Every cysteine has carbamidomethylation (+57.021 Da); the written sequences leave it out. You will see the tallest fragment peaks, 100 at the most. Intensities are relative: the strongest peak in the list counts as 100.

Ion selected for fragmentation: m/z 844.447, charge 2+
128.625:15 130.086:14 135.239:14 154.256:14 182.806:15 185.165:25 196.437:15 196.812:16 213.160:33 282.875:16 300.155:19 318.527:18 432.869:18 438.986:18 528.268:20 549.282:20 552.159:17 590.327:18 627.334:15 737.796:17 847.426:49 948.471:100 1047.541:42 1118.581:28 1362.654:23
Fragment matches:
m/z 590.327: y5
m/z 847.426: y8 +GAE
m/z 948.471: y9 +T
m/z 1047.541: y10 +V
m/z 1118.581: y11 +A
m/z 1362.654: y13 +DE
m/z 213.160: b2 +LV
m/z 185.165: a2
m/z 300.155: internal EAV
Interpretation: LVLDEAVTGAETQSVR, 90%
Modifications: none
Formula: C71H122N20O27
Calculated monoisotopic mass: 1686.8788 Da
Explained intensity: 56%
Bond coverage: 7 of 15
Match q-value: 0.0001
From protein: Anamorsin (CIAPIN1, A0A671WKT7)
Organism: Sparus aurata
Residues whose order the peaks leave open: L1-V2, D4-E5, G9-E11, T12-R16

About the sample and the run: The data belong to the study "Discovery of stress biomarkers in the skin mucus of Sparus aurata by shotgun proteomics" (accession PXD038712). The analysed material came from Sparus aurata. The sample: material: skin mucus; treatment: hypoxia. Peptides were generated by digestion with trypsin. The mass spectrometer was Q Exactive.